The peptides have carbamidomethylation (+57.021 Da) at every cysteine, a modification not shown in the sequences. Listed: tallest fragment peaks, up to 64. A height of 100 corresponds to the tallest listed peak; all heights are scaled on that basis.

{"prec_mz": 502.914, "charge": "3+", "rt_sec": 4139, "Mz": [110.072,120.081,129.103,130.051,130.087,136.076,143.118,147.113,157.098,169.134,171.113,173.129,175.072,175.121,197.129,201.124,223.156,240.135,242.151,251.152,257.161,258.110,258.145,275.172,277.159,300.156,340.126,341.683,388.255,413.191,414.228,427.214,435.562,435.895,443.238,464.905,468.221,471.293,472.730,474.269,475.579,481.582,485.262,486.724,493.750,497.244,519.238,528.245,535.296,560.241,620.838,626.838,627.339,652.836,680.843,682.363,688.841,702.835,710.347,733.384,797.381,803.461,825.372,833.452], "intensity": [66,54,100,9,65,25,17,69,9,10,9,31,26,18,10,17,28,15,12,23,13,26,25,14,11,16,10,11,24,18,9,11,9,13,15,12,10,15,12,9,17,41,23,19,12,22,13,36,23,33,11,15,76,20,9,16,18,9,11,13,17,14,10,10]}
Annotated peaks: [(147.113, "y1 +K"), (275.172, "y2 +Q"), (388.255, "y3 +I"), (535.296, "y4 +M(+15.99)"), (682.363, "y5 +F"), (341.683, "y5++"), (797.381, "y6 +D"), (652.836, "y10++"), (435.562, "y10+++"), (340.126, "b3 +DSH"), (468.221, "b4 +K"), (710.347, "b6 +LE"), (825.372, "b7 +D"), (413.191, "b7++"), (486.724, "b8++ +F"), (560.241, "b9++ +M(+15.99)"), (129.103, "y1-H2O"), (130.087, "y1-NH3"), (257.161, "y2-H2O"), (258.145, "y2-NH3"), (471.293, "y4-CH4SO"), (733.384, "y6-CH4SO"), (620.838, "y10-CH4SO++"), (175.072, "a2"), (481.582, "prec-CH4SO+++"), (497.244, "prec-NH3+++"), (242.151, "int IQ"), (110.072, "immonium H"), (120.081, "immonium F"), (435.895, "y10+++ isotope")]
Putative IDs: {"DSHKLEDFM(+15.99)IQK": "99%"}
Modified residues: oxidation on M9 | Formula: C65H103N17O22S | Calculated monoisotopic mass: 1505.7184 Da | Matched intensity: 57% | Backbone bonds with an ion: 9 of 11 | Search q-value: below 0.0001 | Measured neutral mass: 1505.720 Da

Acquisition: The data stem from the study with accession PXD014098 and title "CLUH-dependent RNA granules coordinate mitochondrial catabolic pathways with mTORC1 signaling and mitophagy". The sample was prepared from Mus musculus. Recorded for this sample: material: primary hepatocytes; genotype: liver-specific Cluh knockout. Proteolytic enzyme: trypsin. Mass spectrometer Q Exactive, fragmentation HCD.